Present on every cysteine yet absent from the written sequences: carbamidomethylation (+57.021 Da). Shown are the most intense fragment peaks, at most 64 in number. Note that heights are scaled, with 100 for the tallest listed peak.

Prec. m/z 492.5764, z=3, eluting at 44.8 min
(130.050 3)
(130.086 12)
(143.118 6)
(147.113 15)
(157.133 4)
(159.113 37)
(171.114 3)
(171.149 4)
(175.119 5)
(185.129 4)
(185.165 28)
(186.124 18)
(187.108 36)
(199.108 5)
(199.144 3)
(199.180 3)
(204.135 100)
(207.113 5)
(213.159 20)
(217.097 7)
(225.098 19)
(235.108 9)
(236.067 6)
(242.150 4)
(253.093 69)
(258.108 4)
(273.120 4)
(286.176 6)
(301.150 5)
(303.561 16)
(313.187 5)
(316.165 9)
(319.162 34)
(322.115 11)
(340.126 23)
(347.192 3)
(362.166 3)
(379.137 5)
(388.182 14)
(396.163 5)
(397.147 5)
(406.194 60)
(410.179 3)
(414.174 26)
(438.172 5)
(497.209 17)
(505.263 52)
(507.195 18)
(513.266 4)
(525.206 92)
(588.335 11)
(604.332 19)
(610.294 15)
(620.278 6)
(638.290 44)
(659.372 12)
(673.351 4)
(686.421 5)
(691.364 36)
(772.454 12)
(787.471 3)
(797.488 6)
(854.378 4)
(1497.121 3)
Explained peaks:
y1+ +K 147.113
y2+ +G 204.135
y3+ +N[Deamidated] 319.162
y4+ +S 406.194
y5+ +V 505.263
y6+ +V 604.332
y7+ +S 691.364
b2+ +DH 253.093
b3+ +S 340.126
b4+ +G 397.147
b5+ +Q 525.206
b6+ +I 638.290
y1-NH3+ 130.086
y2-H2O+ 186.124
y2-NH3+ 187.108
y3-H2O+ 301.150
y4-H2O+ 388.182
y7-H2O+ 673.351
b3-H2O+ 322.115
b4-H2O+ 379.137
b5-H2O+ 507.195
b6-H2O+ 620.278
b8-H2O+ 854.378
a2+ 225.098
a5+ 497.209
a6+ 610.294
internal-VV-CO 171.149
internal-VV 199.144
internal-FS-CO 207.113
internal-FS-H2O 217.097
internal-FS 235.108
internal-QI 242.150
internal-SGQ 273.120
internal-SVV 286.176
internal-HSGQ 410.179
Top candidate: DHSGQIFSVVSN[Deamidated]GK, high, 99%
Modified residues: deamidation on N12; Molecular formula: C63H98N18O23; Theoretical neutral mass: 1474.7052 Da; Share of listed intensity explained: 75%; Source protein: Thrombospondin-1 (THBS1, F6YR34); Location: 97-110; Neutral mass: 1474.707 Da; Order not shown by the fragments: D1-H2

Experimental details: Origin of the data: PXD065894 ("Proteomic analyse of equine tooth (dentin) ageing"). The analysed material came from Equus caballus. Conditions of this sample: material: dentin. Cleavage enzyme: trypsin. Instrument | Q Exactive HF.